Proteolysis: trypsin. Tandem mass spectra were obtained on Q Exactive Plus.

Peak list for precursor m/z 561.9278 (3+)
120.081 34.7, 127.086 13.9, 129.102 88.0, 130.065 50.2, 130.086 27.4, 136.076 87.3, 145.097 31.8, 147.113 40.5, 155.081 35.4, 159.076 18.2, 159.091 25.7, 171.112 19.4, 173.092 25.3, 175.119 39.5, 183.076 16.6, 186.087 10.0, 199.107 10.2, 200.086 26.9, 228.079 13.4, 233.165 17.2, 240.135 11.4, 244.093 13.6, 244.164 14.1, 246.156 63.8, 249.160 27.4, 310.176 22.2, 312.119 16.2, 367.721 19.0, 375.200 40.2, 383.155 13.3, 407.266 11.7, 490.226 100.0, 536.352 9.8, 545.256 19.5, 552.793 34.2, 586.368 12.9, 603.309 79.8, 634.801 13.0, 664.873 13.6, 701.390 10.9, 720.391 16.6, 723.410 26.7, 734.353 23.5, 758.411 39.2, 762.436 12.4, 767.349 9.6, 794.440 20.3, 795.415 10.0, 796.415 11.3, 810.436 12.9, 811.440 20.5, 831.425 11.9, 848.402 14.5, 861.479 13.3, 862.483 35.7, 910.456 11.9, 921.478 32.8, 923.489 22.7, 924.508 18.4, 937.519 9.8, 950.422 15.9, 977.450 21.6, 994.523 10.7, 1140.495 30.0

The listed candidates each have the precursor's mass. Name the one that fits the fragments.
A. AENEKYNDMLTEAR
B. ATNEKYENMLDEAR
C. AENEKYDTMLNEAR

ATNEKYENMLDEAR, labeled B.

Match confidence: 99%
Fragment annotation: y1 = 175.119 | y2 = 246.156 | y3 = 375.200 | y4 = 490.226 | y5 = 603.309 | y6 = 734.353 | y7 = 848.402 | y9 = 1140.495 | y10++ = 634.801 | b2 = 173.092 | b8 = 950.422 | b2-H2O = 155.081 | a2 = 145.097 | imm(Y) = 136.076